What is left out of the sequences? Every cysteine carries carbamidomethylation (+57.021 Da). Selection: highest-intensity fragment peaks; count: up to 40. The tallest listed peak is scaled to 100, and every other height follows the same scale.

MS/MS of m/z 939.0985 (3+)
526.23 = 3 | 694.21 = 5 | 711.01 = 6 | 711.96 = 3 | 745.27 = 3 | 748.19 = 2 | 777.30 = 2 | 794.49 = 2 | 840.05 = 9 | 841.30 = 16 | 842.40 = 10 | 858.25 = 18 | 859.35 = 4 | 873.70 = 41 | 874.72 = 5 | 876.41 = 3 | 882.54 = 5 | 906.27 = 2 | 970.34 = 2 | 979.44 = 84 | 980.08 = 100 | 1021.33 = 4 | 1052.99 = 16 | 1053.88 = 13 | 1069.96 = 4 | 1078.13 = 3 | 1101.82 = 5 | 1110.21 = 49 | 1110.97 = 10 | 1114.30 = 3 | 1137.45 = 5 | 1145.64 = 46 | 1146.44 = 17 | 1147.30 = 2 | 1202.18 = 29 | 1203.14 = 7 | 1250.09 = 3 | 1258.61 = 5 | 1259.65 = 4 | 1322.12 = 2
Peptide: VAELLANM[Oxidation]PDPTQDEVRGDEEEGER (fairly confident)
Mods: oxidation on M8; Monoisotopic mass: 2814.2614 Da; Precursor mass error: +4.4 ppm; Explained intensity: 59%; From protein: Ryanodine receptor 2 (Ryr2, E9Q401); Position in protein: 4326-4350; Protein's organism: Mus musculus; Precursor neutral mass: 2814.274 Da
What each peak is:
526.23 = 3 (b5) | 694.21 = 5 (?) | 711.01 = 6 (?) | 711.96 = 3 (?) | 745.27 = 3 (?) | 748.19 = 2 (y6) | 777.30 = 2 (?) | 794.49 = 2 (?) | 840.05 = 9 (?) | 841.30 = 16 (b8-NH3) | 842.40 = 10 (b8-NH3 M+1) | 858.25 = 18 (b8) | 859.35 = 4 (b8 M+1) | 873.70 = 41 (y15++) | 874.72 = 5 (?) | 876.41 = 3 (?) | 882.54 = 5 (?) | 906.27 = 2 (y24+++) | 970.34 = 2 (?) | 979.44 = 84 (y17++) | 980.08 = 100 (?) | 1021.33 = 4 (?) | 1052.99 = 16 (y18++) | 1053.88 = 13 (?) | 1069.96 = 4 (?) | 1078.13 = 3 (?) | 1101.82 = 5 (?) | 1110.21 = 49 (y19++) | 1110.97 = 10 (?) | 1114.30 = 3 (?) | 1137.45 = 5 (?) | 1145.64 = 46 (y20++) | 1146.44 = 17 (?) | 1147.30 = 2 (?) | 1202.18 = 29 (y21++) | 1203.14 = 7 (?) | 1250.09 = 3 (?) | 1258.61 = 5 (y22++) | 1259.65 = 4 (?) | 1322.12 = 2 (?)

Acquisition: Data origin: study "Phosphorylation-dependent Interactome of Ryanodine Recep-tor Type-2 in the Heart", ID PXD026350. Taxon: Mus musculus. Sample details: material: heart ventricle lysate. Proteins were proteolysed with trypsin. Fragmentation was carried out by CID, with LTQ Orbitrap Discovery as the instrument. Low-resolution MS/MS; allow 0.5 m/z on fragment masses.